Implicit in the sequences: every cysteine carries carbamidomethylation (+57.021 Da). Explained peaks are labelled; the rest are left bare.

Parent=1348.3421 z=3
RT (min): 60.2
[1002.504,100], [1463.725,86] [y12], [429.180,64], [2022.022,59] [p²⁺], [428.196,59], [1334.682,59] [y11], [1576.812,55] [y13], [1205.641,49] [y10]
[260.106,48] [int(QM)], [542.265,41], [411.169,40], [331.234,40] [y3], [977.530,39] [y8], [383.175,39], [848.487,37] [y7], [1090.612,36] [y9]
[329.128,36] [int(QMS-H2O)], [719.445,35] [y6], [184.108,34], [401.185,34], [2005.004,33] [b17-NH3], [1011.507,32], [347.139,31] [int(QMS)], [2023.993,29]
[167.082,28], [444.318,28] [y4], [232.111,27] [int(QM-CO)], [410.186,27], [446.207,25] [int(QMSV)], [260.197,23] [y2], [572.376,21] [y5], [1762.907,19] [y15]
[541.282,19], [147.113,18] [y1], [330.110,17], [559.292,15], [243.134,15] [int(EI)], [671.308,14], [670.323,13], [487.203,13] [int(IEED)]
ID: [Carbamyl]-EEIIEGNTKSHIMLVQRQMSVIEEDLEEFQLALK - 85%; or another sequence or form - 15%
Formula: C175H288N46O59S2 | Cleavages seen: 14 of 33 | From protein: N-terminal EF-hand calcium-binding protein 1 (NECAB1, Q8N987) | Location: 240-273 | Protein's organism: Homo sapiens | Precursor neutral mass: 4042.004 Da | Order taken from the database: E1-M19, S20-V21

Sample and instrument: The sample derives from Homo sapiens. Tandem mass spectra were obtained by HCD.